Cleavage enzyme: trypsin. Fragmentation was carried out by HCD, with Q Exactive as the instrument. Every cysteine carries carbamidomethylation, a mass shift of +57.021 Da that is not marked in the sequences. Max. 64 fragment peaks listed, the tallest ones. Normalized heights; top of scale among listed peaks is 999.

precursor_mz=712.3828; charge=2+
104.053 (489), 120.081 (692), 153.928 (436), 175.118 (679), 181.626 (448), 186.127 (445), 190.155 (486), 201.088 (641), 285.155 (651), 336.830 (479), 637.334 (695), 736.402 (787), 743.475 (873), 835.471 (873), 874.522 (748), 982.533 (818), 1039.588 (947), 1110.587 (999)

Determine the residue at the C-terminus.
R = arginine.

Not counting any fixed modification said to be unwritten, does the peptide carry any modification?
No reportable modification.

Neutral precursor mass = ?
Neutral mass: 1422.751 Da; formula: (m/z − 1.00728) × 2.

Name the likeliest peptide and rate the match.
#1 EALGAFVVFDISR | almost certain, 99%

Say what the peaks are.
| m/z | ion |
|---|---|
| 1110.587 | y10 |
| 835.471 | y7 |
| 982.533 | y8 |
| 736.402 | y6 |
| 637.334 | y5 |
| 120.081 | F immonium |
| 175.118 | y1 |
| 201.088 | b2 |